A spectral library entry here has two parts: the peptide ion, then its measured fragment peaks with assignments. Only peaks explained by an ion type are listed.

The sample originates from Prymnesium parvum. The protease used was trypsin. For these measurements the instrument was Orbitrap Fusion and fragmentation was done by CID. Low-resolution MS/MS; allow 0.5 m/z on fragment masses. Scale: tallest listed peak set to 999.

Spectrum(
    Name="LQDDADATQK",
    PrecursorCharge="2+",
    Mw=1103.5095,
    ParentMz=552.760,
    peaks=[
    (225.11, 84, "b2-17"),
    (242.16, 271, "b2"),
    (275.14, 55, "y2"),
    (357.19, 61, "b3"),
    (376.18, 81, "y3"),
    (430.21, 966, "y4-17"),
    (447.24, 71, "y4"),
    (472.11, 91, "b4"),
    (496.25, 54, "y9^2+"),
    (543.75, 521, "precursor-18^2+"),
    (562.18, 139, "y5"),
    (748.33, 111, "y7"),
    (863.38, 999, "y8"),
    (864.41, 242, "y8 13C"),
    (958.29, 73, "b9")
]
)
Match probability: 0.99

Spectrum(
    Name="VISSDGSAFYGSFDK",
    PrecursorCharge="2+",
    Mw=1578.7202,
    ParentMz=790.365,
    peaks=[
    (300.21, 218, "b3"),
    (485.24, 104, "b5-17"),
    (496.29, 273, "y4"),
    (502.15, 199, "b5"),
    (553.29, 828, "y5"),
    (628.35, 135, "b7-18"),
    (684.73, 999, "y13^2+"),
    (716.37, 578, "y6"),
    (717.37, 867, "b8"),
    (718.33, 245, "b8 13C"),
    (863.36, 414, "y7"),
    (864.44, 800, "b9"),
    (865.39, 569, "b9 13C"),
    (934.43, 145, "y8"),
    (1021.47, 102, "y9"),
    (1027.54, 217, "b10"),
    (1078.53, 317, "y10"),
    (1193.45, 171, "y11"),
    (1280.68, 164, "y12"),
    (1367.56, 289, "y13")
]
)
Match probability: 0.99